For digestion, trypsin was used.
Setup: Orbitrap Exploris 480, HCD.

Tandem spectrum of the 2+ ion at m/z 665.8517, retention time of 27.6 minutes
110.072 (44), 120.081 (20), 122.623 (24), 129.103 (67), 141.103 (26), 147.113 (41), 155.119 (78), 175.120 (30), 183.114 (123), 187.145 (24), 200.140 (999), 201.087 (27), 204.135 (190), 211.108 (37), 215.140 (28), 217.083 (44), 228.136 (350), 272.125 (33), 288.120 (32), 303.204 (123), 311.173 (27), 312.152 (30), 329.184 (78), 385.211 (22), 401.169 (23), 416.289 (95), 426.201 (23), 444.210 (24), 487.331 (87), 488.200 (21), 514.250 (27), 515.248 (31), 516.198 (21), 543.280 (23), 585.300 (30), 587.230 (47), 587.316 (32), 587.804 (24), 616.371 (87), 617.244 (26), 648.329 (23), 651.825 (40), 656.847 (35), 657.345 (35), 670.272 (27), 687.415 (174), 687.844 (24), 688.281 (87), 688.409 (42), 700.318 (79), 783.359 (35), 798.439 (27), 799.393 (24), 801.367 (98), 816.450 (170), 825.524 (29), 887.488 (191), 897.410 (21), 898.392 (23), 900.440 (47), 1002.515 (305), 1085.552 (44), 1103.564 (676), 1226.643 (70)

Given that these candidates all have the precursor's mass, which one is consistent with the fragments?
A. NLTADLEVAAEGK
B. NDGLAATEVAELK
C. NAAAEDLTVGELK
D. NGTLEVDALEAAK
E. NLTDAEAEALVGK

Answer: E
How many b and y ions match? 8 for A, 1 for B, 1 for C, 3 for D and 14 for E.

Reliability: almost certain, 99%
Marked peaks:
  200.140 a2
  1103.564 y11
  228.136 b2
  1002.515 y10
  887.488 y9
  204.135 y2
  816.450 y8
  303.204 y3
  416.289 y4
  487.331 y5
  616.371 y6
  329.184 b3
  129.103 y1-H2O
  1085.552 y11-H2O
  217.083 TD internal
  147.113 y1
  211.108 b2-NH3
  657.345 precursor-H2O^2 M+1
  656.847 precursor-H2O^2
  272.125 AEA internal
  288.120 TDA internal
  515.248 b5
  215.140 LT internal
  201.087 AE internal
  798.439 y8-H2O
  311.173 b3-H2O
  187.145 LT-CO internal
  444.210 b4
  426.201 b4-H2O
  543.280 y11-H2O^2
  898.392 b9-NH3
  401.169 AEAE internal
  385.211 AEAL internal